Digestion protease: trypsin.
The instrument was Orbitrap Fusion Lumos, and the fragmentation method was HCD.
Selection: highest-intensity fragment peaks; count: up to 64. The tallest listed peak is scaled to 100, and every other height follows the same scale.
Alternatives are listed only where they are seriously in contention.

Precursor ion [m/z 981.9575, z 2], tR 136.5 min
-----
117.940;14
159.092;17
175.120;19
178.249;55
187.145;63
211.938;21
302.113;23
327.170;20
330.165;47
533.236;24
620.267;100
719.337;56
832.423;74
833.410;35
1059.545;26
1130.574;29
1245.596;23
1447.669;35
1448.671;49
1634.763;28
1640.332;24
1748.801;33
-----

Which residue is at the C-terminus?
It is arginine (R).

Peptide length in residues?
Number of residues: 18.

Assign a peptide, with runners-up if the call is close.
TIDWSDDANLLVSGGEDR - 0.99

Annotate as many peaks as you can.
175.120 is y1 | 533.236 is y5 | 620.267 is y6 | 719.337 is y7 | 832.423 is y8 | 1059.545 is y10 | 1130.574 is y11 | 1245.596 is y12 | 1447.669 is y14 | 1748.801 is y16 | 330.165 is b3 | 187.145 is a2 | 302.113 is internal-DW | 159.092 is Imm-W | 1448.671 is y14 iso1

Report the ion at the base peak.
Peak m/z 620.267 -> y6: the last 6 residues (SGGEDR), charge 1+.

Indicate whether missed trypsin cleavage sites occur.
None were missed.